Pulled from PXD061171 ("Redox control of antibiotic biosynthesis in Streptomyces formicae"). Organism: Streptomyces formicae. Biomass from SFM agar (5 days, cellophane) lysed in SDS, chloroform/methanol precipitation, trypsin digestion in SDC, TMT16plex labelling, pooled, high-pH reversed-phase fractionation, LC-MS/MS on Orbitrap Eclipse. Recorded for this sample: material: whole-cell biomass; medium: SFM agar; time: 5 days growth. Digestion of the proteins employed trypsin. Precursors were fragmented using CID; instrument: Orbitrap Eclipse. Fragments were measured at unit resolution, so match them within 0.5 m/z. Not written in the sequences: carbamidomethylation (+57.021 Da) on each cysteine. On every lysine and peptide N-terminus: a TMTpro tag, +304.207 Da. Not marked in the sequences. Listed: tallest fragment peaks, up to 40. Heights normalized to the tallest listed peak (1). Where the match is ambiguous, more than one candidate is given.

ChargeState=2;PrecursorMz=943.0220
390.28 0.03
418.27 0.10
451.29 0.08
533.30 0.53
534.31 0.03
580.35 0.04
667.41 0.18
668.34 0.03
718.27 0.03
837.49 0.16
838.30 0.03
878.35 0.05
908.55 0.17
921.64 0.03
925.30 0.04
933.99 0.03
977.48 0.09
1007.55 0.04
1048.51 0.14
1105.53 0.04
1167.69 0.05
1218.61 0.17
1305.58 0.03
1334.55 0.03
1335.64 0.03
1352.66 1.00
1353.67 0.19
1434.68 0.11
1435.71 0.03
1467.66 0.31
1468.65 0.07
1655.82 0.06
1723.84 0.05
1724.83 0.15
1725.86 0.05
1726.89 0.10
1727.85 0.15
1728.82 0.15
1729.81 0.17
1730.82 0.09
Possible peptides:
1. LDGQCVAGLSEK - 0.99
Formula: C68[13C]14H139N17[15N]4O26S; Precursor error: +1.2 ppm; Share of listed intensity explained: 79%; Cleavages seen: 10 of 11; Neutral mass: 1884.029 Da
Peak annotations:
390.28 0.03 <a1>
418.27 0.10 <b1>
451.29 0.08 <y1>
533.30 0.53 <b2>
534.31 0.03 <b2 iso1>
580.35 0.04 <y2>
667.41 0.18 <y3>
668.34 0.03 <y3 iso1>
718.27 0.03 <b4>
837.49 0.16 <y5>
838.30 0.03 <y5 iso1>
878.35 0.05 <b5>
908.55 0.17 <y6>
921.64 0.03 <n/a>
925.30 0.04 <n/a>
933.99 0.03 <precursor-H2O^2+>
977.48 0.09 <b6>
1007.55 0.04 <y7>
1048.51 0.14 <b7>
1105.53 0.04 <b8>
1167.69 0.05 <y8>
1218.61 0.17 <b9>
1305.58 0.03 <b10>
1334.55 0.03 <y10-H2O>
1335.64 0.03 <y10-NH3>
1352.66 1.00 <y10>
1353.67 0.19 <y10 iso1>
1434.68 0.11 <b11>
1435.71 0.03 <b11 iso1>
1467.66 0.31 <y11>
1468.65 0.07 <y11 iso1>
1655.82 0.06 <n/a>
1723.84 0.05 <n/a>
1724.83 0.15 <n/a>
1725.86 0.05 <n/a>
1726.89 0.10 <n/a>
1727.85 0.15 <n/a>
1728.82 0.15 <n/a>
1729.81 0.17 <n/a>
1730.82 0.09 <n/a>